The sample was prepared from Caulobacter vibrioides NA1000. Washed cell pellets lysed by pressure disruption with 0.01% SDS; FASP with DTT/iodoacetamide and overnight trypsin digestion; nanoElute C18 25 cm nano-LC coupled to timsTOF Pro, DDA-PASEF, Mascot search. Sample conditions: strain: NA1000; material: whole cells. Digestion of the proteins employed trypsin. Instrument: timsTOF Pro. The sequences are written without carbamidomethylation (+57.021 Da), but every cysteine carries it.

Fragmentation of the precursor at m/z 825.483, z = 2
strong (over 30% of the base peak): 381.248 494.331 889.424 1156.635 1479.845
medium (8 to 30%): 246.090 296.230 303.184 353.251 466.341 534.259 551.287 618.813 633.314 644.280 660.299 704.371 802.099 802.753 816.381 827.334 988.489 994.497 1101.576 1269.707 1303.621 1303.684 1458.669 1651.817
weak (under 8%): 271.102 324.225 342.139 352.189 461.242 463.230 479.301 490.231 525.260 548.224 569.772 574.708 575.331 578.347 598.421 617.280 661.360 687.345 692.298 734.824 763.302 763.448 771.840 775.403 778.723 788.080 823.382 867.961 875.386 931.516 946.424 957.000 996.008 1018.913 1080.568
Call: GLPLIPGTGAITLEAAR
ID confidence: 60%
Lower-ranked matches: something unlisted [40%]
Neutral mass: 1648.951 Da
What each peak is:
y12: 1156.635
y13: 1269.707
y15: 1479.845
b4: 381.248
b5: 494.331
a4: 353.251
int LPL: 324.225